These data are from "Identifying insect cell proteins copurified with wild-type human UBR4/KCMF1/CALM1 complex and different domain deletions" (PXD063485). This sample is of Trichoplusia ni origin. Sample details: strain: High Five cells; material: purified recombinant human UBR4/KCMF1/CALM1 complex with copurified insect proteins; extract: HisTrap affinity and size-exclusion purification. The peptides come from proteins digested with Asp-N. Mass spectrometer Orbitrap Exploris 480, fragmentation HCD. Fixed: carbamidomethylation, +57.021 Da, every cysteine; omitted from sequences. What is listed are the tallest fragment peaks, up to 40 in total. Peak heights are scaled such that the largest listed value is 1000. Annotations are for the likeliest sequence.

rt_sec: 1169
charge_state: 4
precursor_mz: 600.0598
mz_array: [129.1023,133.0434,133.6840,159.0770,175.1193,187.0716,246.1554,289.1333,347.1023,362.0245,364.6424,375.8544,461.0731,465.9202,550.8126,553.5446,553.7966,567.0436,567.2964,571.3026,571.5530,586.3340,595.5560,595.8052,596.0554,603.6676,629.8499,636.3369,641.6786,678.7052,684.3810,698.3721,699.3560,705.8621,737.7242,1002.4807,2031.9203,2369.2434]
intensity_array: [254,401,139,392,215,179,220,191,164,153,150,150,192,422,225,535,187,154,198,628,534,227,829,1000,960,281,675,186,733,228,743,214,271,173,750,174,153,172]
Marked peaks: immonium C(cam) (133.04), a2 (159.08), y1 (175.12), b2 (187.07), y2 (246.16), int. CK (289.13), b3 (347.10), y14^3 (465.92), y11^2 (550.81), y20^4 (553.54), y20^4 13C (553.80), y21^4 (571.30), y21^4 13C (571.55), y12^2 (586.33), precursor-H2O^4 (595.56), precursor-NH3^4 (595.81), precursor-NH3^4 13C (596.06), y17^3 (603.67), y13^2 (629.85), y18^3 (641.68), y19^3 (684.38), y14^2 (698.37), y7-NH3 (699.36), y20^3 (737.72), b8 (1002.48)
Sequence: DACKNERKHSASVVVAGGREAR
Estimated confidence: 0.90
Modified residues: only the fixed ones
Elemental formula: C96H165N37O33S
Intensity explained: 83%
Cleavages seen: 11 of 21
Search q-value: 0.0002
Species: Trichoplusia ni
Residues the ladder does not order: E6-K8, S12-E20